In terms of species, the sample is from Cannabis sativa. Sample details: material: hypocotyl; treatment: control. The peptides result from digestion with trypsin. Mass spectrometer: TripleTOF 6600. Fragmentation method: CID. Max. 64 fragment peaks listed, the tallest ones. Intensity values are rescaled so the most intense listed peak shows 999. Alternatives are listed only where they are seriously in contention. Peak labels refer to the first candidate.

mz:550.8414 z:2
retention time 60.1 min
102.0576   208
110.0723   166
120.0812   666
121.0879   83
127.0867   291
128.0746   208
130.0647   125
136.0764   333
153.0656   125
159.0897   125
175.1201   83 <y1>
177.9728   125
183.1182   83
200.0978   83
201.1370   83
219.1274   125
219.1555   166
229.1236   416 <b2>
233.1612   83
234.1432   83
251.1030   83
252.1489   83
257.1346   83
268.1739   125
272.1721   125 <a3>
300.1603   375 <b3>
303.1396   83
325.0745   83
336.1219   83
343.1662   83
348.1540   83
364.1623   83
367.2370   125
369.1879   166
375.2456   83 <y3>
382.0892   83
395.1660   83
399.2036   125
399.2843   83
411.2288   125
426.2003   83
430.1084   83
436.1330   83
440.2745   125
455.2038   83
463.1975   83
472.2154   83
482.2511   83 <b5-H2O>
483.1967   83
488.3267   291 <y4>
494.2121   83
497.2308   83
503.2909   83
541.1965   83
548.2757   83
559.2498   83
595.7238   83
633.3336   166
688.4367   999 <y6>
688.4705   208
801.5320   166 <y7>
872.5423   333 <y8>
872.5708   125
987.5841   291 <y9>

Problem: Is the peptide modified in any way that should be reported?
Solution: The answer is no.

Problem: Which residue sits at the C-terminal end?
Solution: R, that is, arginine.

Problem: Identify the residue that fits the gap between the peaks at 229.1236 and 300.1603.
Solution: Spacing 71.0367 -> alanine (A), residue mass 71.0371.

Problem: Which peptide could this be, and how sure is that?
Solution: LDALSILSLR, probability 0.99

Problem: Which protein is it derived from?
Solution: Protein kinase domain-containing protein (F8388_009756, A0A7J6H342), residues 145 to 154; it is shared, with other genes numbering 2.